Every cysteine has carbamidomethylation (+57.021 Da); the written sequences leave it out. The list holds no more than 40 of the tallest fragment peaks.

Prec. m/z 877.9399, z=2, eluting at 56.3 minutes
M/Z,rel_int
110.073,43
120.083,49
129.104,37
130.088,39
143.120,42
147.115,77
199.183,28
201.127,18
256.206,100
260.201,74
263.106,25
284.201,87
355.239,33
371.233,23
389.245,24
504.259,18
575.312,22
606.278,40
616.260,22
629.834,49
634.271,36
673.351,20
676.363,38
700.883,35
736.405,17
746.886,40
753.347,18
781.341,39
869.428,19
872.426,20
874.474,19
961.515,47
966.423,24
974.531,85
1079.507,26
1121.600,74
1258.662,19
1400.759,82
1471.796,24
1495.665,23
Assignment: FDFSHFGQITADELK
Match confidence: confident
Mods: none
Molecular formula: C81H115N19O25
Calculated monoisotopic mass: 1753.8312 Da
Error: +19.4 ppm
Share of listed intensity explained: 63%
Bonds covered: 11 of 14
Precursor neutral mass: 1753.865 Da
Residues whose order the peaks leave open: F1-D2, G7-Q8, A11-D12
Fragment assignments: 110.07 = imm(H), 120.08 = imm(F), 129.10 = y1-H2O, 130.09 = y1-NH3, 147.12 = y1, 260.20 = y2, 263.11 = b2, 371.23 = y3-H2O, 389.25 = y3, 575.31 = y5, 606.28 = a5, 616.26 = b5-H2O, 629.83 = y11^2+, 634.27 = b5, 673.35 = y12^2+, 676.36 = y6, 746.89 = y13^2+, 753.35 = a6, 781.34 = b6, 869.43 = precursor-NH3^2+, 966.42 = b8, 974.53 = y9, 1079.51 = b9, 1121.60 = y10, 1258.66 = y11, 1495.67 = b13

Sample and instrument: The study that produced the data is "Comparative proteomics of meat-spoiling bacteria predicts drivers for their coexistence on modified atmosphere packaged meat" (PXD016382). Sample details: material: bacterial cells; medium: meat simulation medium; time: exponential growth phase. Digestion protease: trypsin. Instrument used: Q Exactive HF-X. Fragmentation used: HCD.